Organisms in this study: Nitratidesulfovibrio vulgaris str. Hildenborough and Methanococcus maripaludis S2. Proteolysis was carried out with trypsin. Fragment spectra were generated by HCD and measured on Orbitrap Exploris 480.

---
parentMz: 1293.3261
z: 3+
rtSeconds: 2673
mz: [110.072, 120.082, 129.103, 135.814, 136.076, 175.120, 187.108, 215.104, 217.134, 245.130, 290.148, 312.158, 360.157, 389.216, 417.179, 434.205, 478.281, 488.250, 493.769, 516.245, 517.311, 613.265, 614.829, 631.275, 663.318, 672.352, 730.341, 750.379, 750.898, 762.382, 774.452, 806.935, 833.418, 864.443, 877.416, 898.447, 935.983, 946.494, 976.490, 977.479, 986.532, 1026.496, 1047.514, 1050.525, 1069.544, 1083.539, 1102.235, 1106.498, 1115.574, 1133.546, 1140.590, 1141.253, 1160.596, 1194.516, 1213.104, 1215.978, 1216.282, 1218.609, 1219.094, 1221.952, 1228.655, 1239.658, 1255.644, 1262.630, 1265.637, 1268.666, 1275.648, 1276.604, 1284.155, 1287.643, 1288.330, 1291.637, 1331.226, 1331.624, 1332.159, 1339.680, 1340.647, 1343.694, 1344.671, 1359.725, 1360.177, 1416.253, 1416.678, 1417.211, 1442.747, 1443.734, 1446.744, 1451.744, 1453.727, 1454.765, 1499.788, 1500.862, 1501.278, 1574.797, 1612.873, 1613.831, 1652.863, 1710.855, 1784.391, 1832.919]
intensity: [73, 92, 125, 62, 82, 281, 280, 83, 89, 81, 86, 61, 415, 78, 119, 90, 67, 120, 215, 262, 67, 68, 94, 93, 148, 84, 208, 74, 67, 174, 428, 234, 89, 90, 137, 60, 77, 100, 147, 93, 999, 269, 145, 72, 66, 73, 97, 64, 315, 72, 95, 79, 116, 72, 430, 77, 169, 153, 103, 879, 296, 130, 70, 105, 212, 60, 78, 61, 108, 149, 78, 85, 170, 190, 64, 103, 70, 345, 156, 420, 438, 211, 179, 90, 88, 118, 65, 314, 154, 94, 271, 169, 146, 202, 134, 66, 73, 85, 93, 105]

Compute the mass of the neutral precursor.
The value is 3876.956 Da, the product of (m/z − 1.00728) and 3.

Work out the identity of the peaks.
175.120 [y1], 290.148 [y2], 389.216 [y3], 517.311 [y4], 774.452 [y7], 986.532 [y9], 493.769 [y9^2], 1115.574 [y10], 1228.655 [y11], 614.829 [y11^2], 1343.694 [y12], 672.352 [y12^2], 1442.747 [y13], 1499.788 [y14], 750.379 [y14^2], 1612.873 [y15], 806.935 [y15^2], 864.443 [y16^2], 1213.104 [y23^2], 1262.630 [y24^2], 1451.744 [y28^2], 1501.278 [y29^2], 1574.797 [y30^2], 1652.863 [y32^2], 1221.952 [y35^3], 215.104 [b2], 312.158 [b3], 631.275 [b6], 730.341 [b7], 877.416 [b8], 976.490 [b9], 1047.514 [b10], 1160.596 [b11], 1453.727 [b14], 1133.546 [b22^2], 1218.609 [b24^2], 1710.855 [y16-17], 613.265 [b6-18], 187.108 [a2], 1287.643 [precursor-17^3], 217.134 [int. PF-28], 245.130 [int. PF], 360.157 [int. PFD], 417.179 [int. PFDG], 516.245 [int. PFDGV], 663.318 [int. PFDGVF], 110.072 [immonium H], 120.082 [immonium F]

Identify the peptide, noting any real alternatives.
  DVPFDGVFVAIGHVPNSEQAADLGVDLEPDGSIKVDR - almost certain, 99%